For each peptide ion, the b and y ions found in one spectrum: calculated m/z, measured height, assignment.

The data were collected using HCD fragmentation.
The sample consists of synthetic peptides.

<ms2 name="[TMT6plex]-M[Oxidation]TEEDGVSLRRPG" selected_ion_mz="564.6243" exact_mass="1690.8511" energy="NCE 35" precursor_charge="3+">
<mzs>173.092 329.193 421.254 478.767 543.289 607.296 607.810 658.334 851.365 908.387</mzs>
<intensities>2 2 39 5 100 1 9 3 3 2</intensities>
<label>"y2" "y3" "y8 2+" "y9 2+" "y10 2+" "b3" "y11 2+" "y12 2+" "b5" "b6"</label>
</ms2>

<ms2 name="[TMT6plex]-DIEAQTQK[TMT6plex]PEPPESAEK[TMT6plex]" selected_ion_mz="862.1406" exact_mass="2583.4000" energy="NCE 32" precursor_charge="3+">
<mzs>345.197 376.276 445.245 458.281 493.771 505.318 576.355 587.324 606.819 658.361 663.387 686.895 735.422 785.448 786.419 792.430 799.943 848.470 849.477 887.467 889.483 900.001 961.517 964.030 986.536 999.549 1005.033 1015.526 1040.552 1064.070 1105.073 1115.578 1120.612 1212.631 1372.784 1598.879</mzs>
<intensities>18 19 4 9 36 6 5 16 2 9 14 100 6 17 23 3 99 8 7 8 16 12 7 5 83 13 4 11 2 6 8 4 10 49 7 7</intensities>
<label>"b1" "y1" "y6 2+" "b2" "y7 2+" "y2" "y3" "b3" "y9 2+" "b4" "y4" "b8 2+" "b9 2+" "y10 2+" "b5" "y5" "b10 2+" "b11 2+" "y11 2+" "b6" "y6" "y12 2+" "b13 2+" "y13 2+" "y7" "y14 2+" "b14 2+" "b7" "b15 2+" "y15 2+" "b16 2+" "y8" "y16 2+" "y9" "b8" "b10"</label>
</ms2>

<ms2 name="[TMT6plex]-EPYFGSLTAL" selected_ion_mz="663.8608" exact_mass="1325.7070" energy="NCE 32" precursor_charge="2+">
<mzs>132.102 203.139 304.187 359.213 619.329 766.397 823.419 910.451 1023.535 1124.583 1195.620</mzs>
<intensities>12 23 9 18 68 48 60 100 28 12 2</intensities>
<label>"y1" "y2" "y3" "b1" "b3" "b4" "b5" "b6" "b7" "b8" "b9"</label>
</ms2>

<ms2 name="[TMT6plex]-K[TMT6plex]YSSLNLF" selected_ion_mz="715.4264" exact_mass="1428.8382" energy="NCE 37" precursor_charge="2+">
<mzs>166.086 279.170 462.781 519.323 576.345 587.428 632.887 750.491 837.523 924.555 1037.640 1151.682</mzs>
<intensities>2 2 26 27 100 5 11 2 2 6 3 7</intensities>
<label>"y1" "y2" "b4 2+" "b5 2+" "b6 2+" "b1" "b7 2+" "b2" "b3" "b4" "b5" "b6"</label>
</ms2>

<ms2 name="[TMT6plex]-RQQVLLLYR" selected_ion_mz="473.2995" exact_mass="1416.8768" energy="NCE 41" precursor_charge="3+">
<mzs>175.119 193.639 257.669 321.698 338.182 371.232 386.271 427.774 451.266 484.316 514.330 540.858 564.350 622.390 642.388 677.434 741.457 776.503 854.541 904.561 967.625 1032.620 1080.709</mzs>
<intensities>100 16 17 38 27 51 18 96 48 54 48 9 69 4 10 63 13 18 21 10 12 9 2</intensities>
<label>"y1" "b1 2+" "b2 2+" "b3 2+" "y2" "b4 2+" "b1" "b5 2+" "y3" "b6 2+" "b2" "b7 2+" "y4" "b8 2+" "b3" "y5" "b4" "y6" "b5" "y7" "b6" "y8" "b7"</label>
</ms2>

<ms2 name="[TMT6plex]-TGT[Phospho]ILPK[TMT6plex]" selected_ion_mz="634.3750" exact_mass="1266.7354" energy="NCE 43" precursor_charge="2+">
<mzs>331.218 376.276 388.239 473.328 586.413 699.497</mzs>
<intensities>12 20 9 100 13 3</intensities>
<label>"b1" "y1" "b2" "y2" "y3" "y4"</label>
</ms2>

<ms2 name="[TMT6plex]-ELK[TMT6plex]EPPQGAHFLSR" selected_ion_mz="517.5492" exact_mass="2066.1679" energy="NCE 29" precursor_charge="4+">
<mzs>175.119 262.151 330.185 365.703 375.235 394.214 415.281 479.802 506.770 515.964 522.303 528.329 555.296 564.987 602.682 631.693 640.884 659.362 669.395 704.914 730.399 787.421 915.480 1012.532</mzs>
<intensities>8 2 50 3 18 11 14 100 6 40 57 34 22 13 7 7 18 29 48 90 8 21 3 3</intensities>
<label>"y1" "y2" "y5 2+" "y6 2+" "y3" "y7 2+" "b3 2+" "b4 2+" "y9 2+" "b10 3+" "y4" "b5 2+" "y10 2+" "b11 3+" "b12 3+" "b13 3+" "b7 2+" "y5" "b8 2+" "b9 2+" "y6" "y7" "y8" "y9"</label>
</ms2>

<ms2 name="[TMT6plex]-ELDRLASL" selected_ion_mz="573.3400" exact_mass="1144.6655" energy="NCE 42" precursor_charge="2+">
<mzs>132.102 219.134 290.171 359.213 372.216 428.758 464.277 472.297 507.793 559.356 587.324 674.383 743.425 787.467</mzs>
<intensities>34 54 3 64 85 12 22 55 32 72 100 24 4 32</intensities>
<label>"y1" "y2" "y3" "b1" "b4 2+" "b5 2+" "b6 2+" "b2" "b7 2+" "y5" "b3" "y6" "b4" "y7"</label>
</ms2>

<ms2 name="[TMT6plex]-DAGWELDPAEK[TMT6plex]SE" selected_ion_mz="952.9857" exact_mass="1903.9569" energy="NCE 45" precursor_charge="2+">
<mzs>345.197 416.234 445.245 473.256 592.350 659.335 721.393 788.378 792.430 889.483 901.462 1004.510 1016.489 1113.541 1117.594 1184.578</mzs>
<intensities>100 41 7 71 24 39 11 54 7 49 11 3 38 1 1 1</intensities>
<label>"b1" "b2" "y6 2+" "b3" "y3" "b4" "y4" "b5" "y5" "y6" "b6" "y7" "b7" "b8" "y8" "b9"</label>
</ms2>

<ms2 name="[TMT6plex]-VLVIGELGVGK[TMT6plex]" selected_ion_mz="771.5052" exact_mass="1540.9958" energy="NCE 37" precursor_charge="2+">
<mzs>329.239 376.276 433.297 442.323 532.366 541.391 589.387 654.475 702.471 711.497 831.514 840.539 888.535 953.623 1001.619 1010.645 1100.688 1109.713 1166.735 1213.772</mzs>
<intensities>76 17 54 91 14 100 47 41 33 15 12 35 73 17 58 19 28 12 4 31</intensities>
<label>"b1" "y1" "y2" "b2" "y3" "b3" "y4" "b4" "y5" "b5" "y6" "b6" "y7" "b7" "y8" "b8" "y9" "b9" "b10" "y10"</label>
</ms2>

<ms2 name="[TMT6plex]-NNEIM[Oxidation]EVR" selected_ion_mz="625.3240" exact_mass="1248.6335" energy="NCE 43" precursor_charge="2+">
<mzs>175.119 274.187 344.213 403.230 458.256 587.299 700.383 847.418 976.461</mzs>
<intensities>62 100 17 7 18 57 24 1 2</intensities>
<label>"y1" "y2" "b1" "y3" "b2" "b3" "b4" "b5" "b6"</label>
</ms2>

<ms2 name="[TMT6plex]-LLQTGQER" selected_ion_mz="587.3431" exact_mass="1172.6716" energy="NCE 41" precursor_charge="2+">
<mzs>175.119 304.162 343.254 432.220 456.338 489.242 584.397 590.289 685.445 718.348 742.466 831.432 870.525</mzs>
<intensities>100 7 79 3 44 9 39 12 14 17 21 74 13</intensities>
<label>"y1" "y2" "b1" "y3" "b2" "y4" "b3" "y5" "b4" "y6" "b5" "y7" "b6"</label>
</ms2>

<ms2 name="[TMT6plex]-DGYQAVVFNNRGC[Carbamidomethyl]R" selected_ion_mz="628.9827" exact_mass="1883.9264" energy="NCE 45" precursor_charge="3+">
<mzs>175.119 274.640 331.661 335.150 345.197 388.683 392.171 402.219 462.217 511.751 548.272 565.282 596.804 660.833 662.315 693.341 764.378 770.875 776.358 863.446 923.426 1022.495 1121.563</mzs>
<intensities>34 2 3 5 22 2 22 49 3 2 2 84 3 1 1 100 69 7 2 20 3 3 2</intensities>
<label>"y1" "y4 2+" "y5 2+" "y2" "b1" "y6 2+" "y3" "b2" "y7 2+" "y8 2+" "y4" "b3" "y10 2+" "y11 2+" "y5" "b4" "b5" "y13 2+" "y6" "b6" "y7" "y8" "y9"</label>
</ms2>

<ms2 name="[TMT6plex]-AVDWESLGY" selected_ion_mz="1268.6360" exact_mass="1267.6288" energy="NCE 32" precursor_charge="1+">
<mzs>301.207 400.276 515.303 701.382 830.425 917.457 1030.541 1087.562</mzs>
<intensities>21 19 100 25 58 53 20 18</intensities>
<label>"b1" "b2" "b3" "b4" "b5" "b6" "b7" "b8"</label>
</ms2>